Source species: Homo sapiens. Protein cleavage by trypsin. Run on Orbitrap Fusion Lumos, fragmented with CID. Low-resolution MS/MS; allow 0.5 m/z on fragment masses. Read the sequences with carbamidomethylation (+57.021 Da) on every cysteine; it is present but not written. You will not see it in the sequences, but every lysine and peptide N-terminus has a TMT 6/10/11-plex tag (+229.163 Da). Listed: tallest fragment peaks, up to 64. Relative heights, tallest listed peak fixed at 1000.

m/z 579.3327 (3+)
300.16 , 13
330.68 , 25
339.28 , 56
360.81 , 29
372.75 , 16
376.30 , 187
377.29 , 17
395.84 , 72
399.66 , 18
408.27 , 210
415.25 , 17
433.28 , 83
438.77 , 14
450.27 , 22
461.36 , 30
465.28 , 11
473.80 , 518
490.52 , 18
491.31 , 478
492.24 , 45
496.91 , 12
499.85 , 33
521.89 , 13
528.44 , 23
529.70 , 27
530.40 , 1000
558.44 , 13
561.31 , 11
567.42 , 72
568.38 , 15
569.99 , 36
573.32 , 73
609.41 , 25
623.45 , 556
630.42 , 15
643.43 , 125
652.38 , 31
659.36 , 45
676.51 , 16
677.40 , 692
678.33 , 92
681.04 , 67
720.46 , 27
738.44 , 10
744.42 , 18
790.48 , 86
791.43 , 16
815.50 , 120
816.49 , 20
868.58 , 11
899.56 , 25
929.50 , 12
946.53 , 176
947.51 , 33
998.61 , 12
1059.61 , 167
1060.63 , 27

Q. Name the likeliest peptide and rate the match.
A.
  STVINAMLWDK - 99%

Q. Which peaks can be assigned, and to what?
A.
y3^2	339.28
y1	376.30
y1 isotope	377.29
y4^2	395.84
b6^2	408.27
y5^2	461.36
b7^2	473.80
y2	491.31
y2 isotope	492.24
b8^2	530.40
b9^2	623.45
y3-H2O	659.36
y3	677.40
y3 isotope	678.33
b10^2	681.04
b5	744.42
y4	790.48
y4 isotope	791.43
b6	815.50
b6 isotope	816.49
b7	946.53
b7 isotope	947.51
b8	1059.61
b8 isotope	1060.63

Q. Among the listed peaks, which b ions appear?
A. b5, b6, b7, b8, b9 and b10.

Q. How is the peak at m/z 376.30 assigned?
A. The annotation at m/z 376.30 is y1, which stands for the last residue (K), charge 1+.